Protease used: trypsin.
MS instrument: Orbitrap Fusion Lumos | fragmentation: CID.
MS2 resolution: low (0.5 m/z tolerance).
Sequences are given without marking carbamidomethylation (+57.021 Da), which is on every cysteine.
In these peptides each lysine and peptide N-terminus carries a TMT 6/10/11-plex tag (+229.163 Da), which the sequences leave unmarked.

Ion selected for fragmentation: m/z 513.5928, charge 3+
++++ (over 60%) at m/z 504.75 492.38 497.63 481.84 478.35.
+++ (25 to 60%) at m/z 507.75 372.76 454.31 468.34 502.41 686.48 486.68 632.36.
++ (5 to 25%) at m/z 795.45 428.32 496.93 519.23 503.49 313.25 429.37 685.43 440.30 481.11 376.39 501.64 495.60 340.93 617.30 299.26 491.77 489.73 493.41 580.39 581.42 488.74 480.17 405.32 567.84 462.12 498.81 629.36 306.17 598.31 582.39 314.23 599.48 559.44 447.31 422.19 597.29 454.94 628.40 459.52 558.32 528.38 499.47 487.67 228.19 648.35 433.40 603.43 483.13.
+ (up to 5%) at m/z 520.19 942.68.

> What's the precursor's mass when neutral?
1537.757 Da, i.e. (m/z − 1.00728) × 3.

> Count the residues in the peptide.
Its length is 10 residues.

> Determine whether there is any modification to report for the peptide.
Yes. Present: oxidation on M4.

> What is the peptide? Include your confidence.
1. THEM[Oxidation]YLNVMR	99%

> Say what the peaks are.
b3++ 299.26, y2+ 306.17, b4++ 372.76, y3+ 405.32, a2+ 440.30, b5++ 454.31, b2+ 468.34, parent-H2O+++ 507.75, y4+ 519.23, y4+ isotope 520.19, b7++ 567.84, b3+ 597.29, b8++ 617.30, y5+ 632.36, y6+ 795.45

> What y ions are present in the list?
y2, y3, y4, y5 and y6.

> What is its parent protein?
Phosphatidylinositol 3-kinase catalytic subunit type 3 (PIK3C3, Q8NEB9), residues 513 to 522.